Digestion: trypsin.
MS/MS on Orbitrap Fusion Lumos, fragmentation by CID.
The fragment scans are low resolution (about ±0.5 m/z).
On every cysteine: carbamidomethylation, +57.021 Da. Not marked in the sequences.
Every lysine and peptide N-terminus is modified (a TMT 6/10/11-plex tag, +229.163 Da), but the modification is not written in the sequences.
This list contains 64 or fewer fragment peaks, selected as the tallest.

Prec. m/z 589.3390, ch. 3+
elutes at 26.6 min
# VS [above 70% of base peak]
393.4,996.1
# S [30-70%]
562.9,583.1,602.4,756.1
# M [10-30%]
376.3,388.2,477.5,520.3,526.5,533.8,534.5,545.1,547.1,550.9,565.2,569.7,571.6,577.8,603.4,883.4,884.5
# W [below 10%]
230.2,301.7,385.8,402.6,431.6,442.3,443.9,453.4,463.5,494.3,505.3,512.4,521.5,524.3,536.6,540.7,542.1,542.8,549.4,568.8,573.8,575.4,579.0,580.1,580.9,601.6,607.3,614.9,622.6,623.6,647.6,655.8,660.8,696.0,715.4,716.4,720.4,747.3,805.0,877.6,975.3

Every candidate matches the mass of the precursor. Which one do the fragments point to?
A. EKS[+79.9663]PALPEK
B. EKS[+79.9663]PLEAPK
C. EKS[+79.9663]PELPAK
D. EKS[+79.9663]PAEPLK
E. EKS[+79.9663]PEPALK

Option A, EKS[+79.9663]PALPEK. Count of matched b and y ions: 12 for A, 8 for B, 7 for C, 8 for D and 7 for E.

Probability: 98%
Labelled peaks: {"376.3": "y1", "505.3": "y2", "602.4": "y3", "715.4": "y4", "526.5": "b5^2", "583.1": "b6^2", "393.4": "b3-H3PO4^2", "477.5": "b5-H3PO4^2", "533.8": "b6-H3PO4^2", "573.8": "b6-H2O^2", "442.3": "y6^2 or b3^2", "883.4": "b3 or y6", "603.4": "y3+i"}